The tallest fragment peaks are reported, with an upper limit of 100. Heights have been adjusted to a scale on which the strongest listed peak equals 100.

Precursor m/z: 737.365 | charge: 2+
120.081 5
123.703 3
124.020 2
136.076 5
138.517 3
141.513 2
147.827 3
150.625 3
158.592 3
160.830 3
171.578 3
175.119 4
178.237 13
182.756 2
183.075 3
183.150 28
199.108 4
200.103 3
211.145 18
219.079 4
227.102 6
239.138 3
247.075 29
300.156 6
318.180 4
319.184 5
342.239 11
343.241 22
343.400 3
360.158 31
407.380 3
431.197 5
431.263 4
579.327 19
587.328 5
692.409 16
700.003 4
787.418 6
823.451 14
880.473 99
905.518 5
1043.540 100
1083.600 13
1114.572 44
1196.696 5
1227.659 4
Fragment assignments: 175.119 (y1 +R), 579.327 (y5), 692.409 (y6 +L), 823.451 (y7 +M), 880.473 (y8 +G), 1043.540 (y9 +Y), 1114.572 (y10 +A), 1227.659 (y11 +L), 247.075 (b2 +MD), 360.158 (b3 +L), 431.197 (b4 +A), 219.079 (a2), 300.156 (int DLA), 120.081 (imm(F)), 136.076 (imm(Y))
Peptide call: MDLAYGMLGSLFR
Estimated probability: 99%
Modified residues: none | Calculated monoisotopic mass: 1472.7156 Da | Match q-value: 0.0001 | Neutral mass: 1472.715 Da | Order taken from the database: M1-D2, G9-F12

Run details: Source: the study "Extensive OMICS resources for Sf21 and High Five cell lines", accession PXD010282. The study covers Spodoptera frugiperda and Trichoplusia ni. The sample: strain: High Five; material: cells; extract: tryptic peptides, high pH reversed-phase prefractionated; method: MaxQuant Andromeda peak list, HCD FTMS. Enzyme used for proteolysis: trypsin. The software merged each recognised isotope cluster into one peak at charge 1.